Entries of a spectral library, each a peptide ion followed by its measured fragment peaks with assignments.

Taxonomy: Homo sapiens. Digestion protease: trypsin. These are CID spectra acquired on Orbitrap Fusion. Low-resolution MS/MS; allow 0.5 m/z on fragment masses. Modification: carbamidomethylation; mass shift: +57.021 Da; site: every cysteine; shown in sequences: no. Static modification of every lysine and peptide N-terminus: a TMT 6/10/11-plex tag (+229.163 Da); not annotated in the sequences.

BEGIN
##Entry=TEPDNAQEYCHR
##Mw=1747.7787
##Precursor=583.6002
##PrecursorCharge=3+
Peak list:
230.11, Intensität 5
312.16, Intensität 6 (y2)
318.29, Intensität 5 (y4++)
327.12, Intensität 5
371.12, Intensität 6
373.90, Intensität 7
376.21, Intensität 8
393.91, Intensität 10 (b5++)
420.40, Intensität 7
429.35, Intensität 37 (b6++)
438.07, Intensität 24
438.94, Intensität 6
444.53, Intensität 5
447.00, Intensität 8
460.26, Intensität 38 (b2)
461.29, Intensität 5 (b2 isotope)
472.20, Intensität 16 (y3)
473.16, Intensität 9
474.30, Intensität 6
475.28, Intensität 7
482.34, Intensität 10 (y7++)
492.86, Intensität 5
509.25, Intensität 6
530.64, Intensität 7
539.36, Intensität 40 (y8++)
540.23, Intensität 7
547.53, Intensität 5
549.09, Intensität 5
551.81, Intensität 96
552.42, Intensität 100
553.45, Intensität 7
557.74, Intensität 12 (b8++)
561.60, Intensität 7
562.35, Intensität 7
565.57, Intensität 5
566.52, Intensität 12
567.38, Intensität 7
572.25, Intensität 17
572.91, Intensität 5
574.64, Intensität 20
575.45, Intensität 17
577.97, Intensität 37 (precursor-H2O+++)
635.29, Intensität 29 (y4)
636.34, Intensität 13 (y4 isotope)
645.77, Intensität 5
672.37, Intensität 37 (b4)
673.39, Intensität 12 (b4 isotope)
764.27, Intensität 31 (y5)
765.36, Intensität 18 (y5 isotope)
766.32, Intensität 6
786.40, Intensität 30 (b5)
787.56, Intensität 19 (b5 isotope)
788.40, Intensität 6
796.59, Intensität 7
797.49, Intensität 7
857.41, Intensität 20 (b6)
858.40, Intensität 10 (b6 isotope)
860.86, Intensität 7
875.50, Intensität 7
892.34, Intensität 26 (y6)
893.32, Intensität 9 (y6 isotope)
1009.52, Intensität 6
1011.79, Intensität 10
1114.50, Intensität 5 (b8)
END
How sure: almost certain, 99%